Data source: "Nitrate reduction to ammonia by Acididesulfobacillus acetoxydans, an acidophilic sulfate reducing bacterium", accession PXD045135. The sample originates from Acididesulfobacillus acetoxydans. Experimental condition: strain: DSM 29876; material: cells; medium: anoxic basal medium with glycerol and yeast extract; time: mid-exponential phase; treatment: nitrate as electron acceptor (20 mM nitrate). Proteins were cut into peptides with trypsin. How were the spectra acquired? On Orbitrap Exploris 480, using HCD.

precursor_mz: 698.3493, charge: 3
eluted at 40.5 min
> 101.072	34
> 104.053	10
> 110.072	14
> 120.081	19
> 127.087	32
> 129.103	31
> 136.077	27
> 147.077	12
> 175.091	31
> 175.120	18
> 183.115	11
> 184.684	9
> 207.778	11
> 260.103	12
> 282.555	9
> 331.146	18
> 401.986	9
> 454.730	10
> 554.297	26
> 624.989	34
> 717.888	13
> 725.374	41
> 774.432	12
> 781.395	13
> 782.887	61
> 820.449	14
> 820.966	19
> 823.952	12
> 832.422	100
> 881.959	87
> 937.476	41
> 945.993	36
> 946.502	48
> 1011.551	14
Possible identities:
  AMQVVDNLDELEEYLRR (0.90)
Modifications: none | Formula: C89H145N25O31S | Intensity explained: 65% | Bonds covered: 7 of 16 | Protein match: Carbamoyl phosphate synthase large chain (carB, A0A8S0X3P5) | Order not shown by the fragments: A1-M2, N7-D9, E10-R16
Fragment assignments: 101.07 immonium Q, 104.05 immonium M, 136.08 immonium Y, 175.09 a2, 175.12 y1, 331.15 b3, 554.30 y8 2+, 725.37 y11 2+, 782.89 y12 2+, 832.42 y13 2+, 881.96 y14 2+, 937.48 y15-NH3 2+, 945.99 y15 2+, 946.50 y15 2+ M+1